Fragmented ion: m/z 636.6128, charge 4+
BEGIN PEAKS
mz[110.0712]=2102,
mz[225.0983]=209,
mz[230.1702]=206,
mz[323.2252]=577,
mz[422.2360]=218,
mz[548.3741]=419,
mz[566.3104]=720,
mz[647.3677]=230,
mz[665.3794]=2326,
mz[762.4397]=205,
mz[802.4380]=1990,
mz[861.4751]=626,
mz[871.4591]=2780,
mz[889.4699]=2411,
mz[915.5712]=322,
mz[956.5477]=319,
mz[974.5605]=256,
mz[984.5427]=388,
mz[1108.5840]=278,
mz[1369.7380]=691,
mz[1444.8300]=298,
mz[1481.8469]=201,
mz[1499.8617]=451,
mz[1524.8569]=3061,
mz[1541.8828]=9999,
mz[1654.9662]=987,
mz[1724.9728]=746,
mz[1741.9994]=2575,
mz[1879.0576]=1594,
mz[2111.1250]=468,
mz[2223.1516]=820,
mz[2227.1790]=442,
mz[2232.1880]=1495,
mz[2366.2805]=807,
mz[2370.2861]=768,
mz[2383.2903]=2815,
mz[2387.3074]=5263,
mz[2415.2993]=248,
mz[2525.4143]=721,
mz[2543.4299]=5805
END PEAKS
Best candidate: [TMTpro]-SSSVHSIPSTANRPNRPK[TMTpro]
Conf.: strong, 90%
Could also be: none found
Formula: C96[13C]14H185N31[15N]4O33
Monoisotopic mass: 2542.4225 Da
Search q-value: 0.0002
Order not fixed by the main ion series: S1-S3, S9-R13, P14-R16, P17-K18
Assigned peaks: 1541.8828 [y11], 2543.4299 [parent], 1524.8569 [y11-NH3], 871.4591 [b6-H2O], 1741.9994 [y13], 889.4699 [b6], 665.3794 [b4], 110.0712 [immonium H], 802.4380 [b5], 1879.0576 [y14], 1654.9662 [y12], 1724.9728 [y13-NH3], 566.3104 [b3], 861.4751 [a6], 548.3741 [y2], 984.5427 [b7-H2O], 915.5712 [y5], 1444.8300 [y10], 647.3677 [b4-H2O], 225.0983 [internal HS], 762.4397 [y11-H2O²⁺]

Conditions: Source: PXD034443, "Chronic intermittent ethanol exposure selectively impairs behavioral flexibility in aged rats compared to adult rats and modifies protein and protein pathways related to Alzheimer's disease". The sample was sourced from Rattus norvegicus. Protein digestion was performed with trypsin. Mass spectrometer used: Q Exactive HF.